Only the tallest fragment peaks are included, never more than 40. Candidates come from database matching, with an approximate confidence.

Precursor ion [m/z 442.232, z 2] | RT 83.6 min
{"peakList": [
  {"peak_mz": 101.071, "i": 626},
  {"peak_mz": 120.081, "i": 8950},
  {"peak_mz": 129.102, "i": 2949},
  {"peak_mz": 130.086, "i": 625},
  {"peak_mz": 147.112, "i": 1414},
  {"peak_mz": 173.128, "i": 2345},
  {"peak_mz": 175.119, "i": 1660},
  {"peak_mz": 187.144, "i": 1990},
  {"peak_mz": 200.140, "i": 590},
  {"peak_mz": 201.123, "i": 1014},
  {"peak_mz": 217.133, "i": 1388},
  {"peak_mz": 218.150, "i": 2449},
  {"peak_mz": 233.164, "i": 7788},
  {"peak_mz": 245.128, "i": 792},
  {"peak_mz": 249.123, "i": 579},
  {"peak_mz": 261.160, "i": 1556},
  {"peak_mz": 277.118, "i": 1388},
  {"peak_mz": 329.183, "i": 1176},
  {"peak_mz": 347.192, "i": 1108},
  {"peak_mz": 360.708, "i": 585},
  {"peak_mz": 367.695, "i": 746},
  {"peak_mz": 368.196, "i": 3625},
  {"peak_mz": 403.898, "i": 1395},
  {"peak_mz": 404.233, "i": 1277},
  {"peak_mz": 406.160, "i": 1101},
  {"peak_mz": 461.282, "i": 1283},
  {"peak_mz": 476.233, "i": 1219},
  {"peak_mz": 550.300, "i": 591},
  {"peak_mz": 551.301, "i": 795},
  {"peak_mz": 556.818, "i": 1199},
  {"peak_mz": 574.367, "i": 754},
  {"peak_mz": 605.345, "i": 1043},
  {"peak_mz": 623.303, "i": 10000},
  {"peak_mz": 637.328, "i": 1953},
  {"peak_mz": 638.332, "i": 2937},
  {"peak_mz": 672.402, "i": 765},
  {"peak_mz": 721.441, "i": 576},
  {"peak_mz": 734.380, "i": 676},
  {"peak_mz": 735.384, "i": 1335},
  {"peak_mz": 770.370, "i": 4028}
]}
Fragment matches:
147.112 → y1 +K
218.150 → y2 +A
347.192 → y3 +E
476.233 → y4 +E
623.303 → y5 +F
770.370 → y6 +F
261.160 → b2 +LF
129.102 → y1-H2O
130.086 → y1-NH3
200.140 → y2-H2O
201.123 → y2-NH3
329.183 → y3-H2O
233.164 → a2
249.123 → internal FE-CO
277.118 → internal FE
406.160 → internal FEE
120.081 → Imm-F
Top candidate: LFFEEAK
Probability: 99%
Modifications: none | Explained intensity: 61% | Bond coverage: 6 of 6 | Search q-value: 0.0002 | Protein match: Adenine deaminase (ade, C0D849) | Protein's organism: [Clostridium] asparagiforme | Measured neutral mass: 882.449 Da | Order not shown by the fragments: none

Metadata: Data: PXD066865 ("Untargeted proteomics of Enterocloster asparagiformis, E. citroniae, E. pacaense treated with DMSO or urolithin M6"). Experimental condition: material: cell lysate; treatment: vehicle (DMSO); time: 4 h. Enzymatic digestion was performed using trypsin. The experiment used Orbitrap Fusion as its mass spectrometer.